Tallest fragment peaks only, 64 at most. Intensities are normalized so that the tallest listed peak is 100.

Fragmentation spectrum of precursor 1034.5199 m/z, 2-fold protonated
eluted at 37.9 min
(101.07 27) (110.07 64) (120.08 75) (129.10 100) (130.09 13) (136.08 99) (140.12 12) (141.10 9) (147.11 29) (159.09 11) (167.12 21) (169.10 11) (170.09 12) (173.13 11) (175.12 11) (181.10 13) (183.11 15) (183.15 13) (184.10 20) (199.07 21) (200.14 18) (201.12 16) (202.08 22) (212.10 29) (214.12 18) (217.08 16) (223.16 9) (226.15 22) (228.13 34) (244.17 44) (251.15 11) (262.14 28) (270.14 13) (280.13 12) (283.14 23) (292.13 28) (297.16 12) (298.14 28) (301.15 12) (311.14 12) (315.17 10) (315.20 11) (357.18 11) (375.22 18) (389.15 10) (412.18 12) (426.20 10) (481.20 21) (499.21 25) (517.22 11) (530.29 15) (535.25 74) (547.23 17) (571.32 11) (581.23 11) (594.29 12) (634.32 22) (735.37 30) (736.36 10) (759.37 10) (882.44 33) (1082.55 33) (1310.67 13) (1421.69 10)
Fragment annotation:
147.11	y1 +K
262.14	y2 +D
375.22	y3 +L
535.25	y4 +C(+57.02)
634.32	y5 +V
735.37	y6 +T
882.44	y7 +F
1082.55	y9 +SI
1310.67	y10 +K(+100.02)
217.08	b2 +ES
517.22	b5 +VNS
129.10	y1-H2O
130.09	y1-NH3
1421.69	y11-NH3
199.07	b2-H2O
298.14	b3-H2O
412.18	b4-H2O
499.21	b5-H2O
283.14	SVN-H2O internal
297.16	NSI-H2O internal
301.15	SVN internal
315.17	NSI internal
389.15	C(+57.02)LD internal
101.07	Q immonium
120.08	F immonium
Proposed peptide: ESVNSIQK(+100.02)SIFTVC(+57.02)LDK [99%]
Modifications: succinylation on K8 and carbamidomethylation on C14; Elemental formula: C89H146N22O32S; Error: +2.8 ppm; Matched intensity: 48%; Bonds covered: 11 of 16; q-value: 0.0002; Protein match: Carnitine O-acetyltransferase (Crat, P47934); Protein positions: 274-290; Measured neutral mass: 2067.025 Da

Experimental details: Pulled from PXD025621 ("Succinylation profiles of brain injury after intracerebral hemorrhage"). Species sampled: Mus musculus. Recorded for this sample: strain: C57BL/6; material: brain tissue; treatment: sham (saline injection); time: 3 days after surgery; extract: succinyllysine-enriched peptides. Enzymatic digestion was performed using trypsin. Mass spectrometer: Q Exactive HF. Fragmentation method: HCD.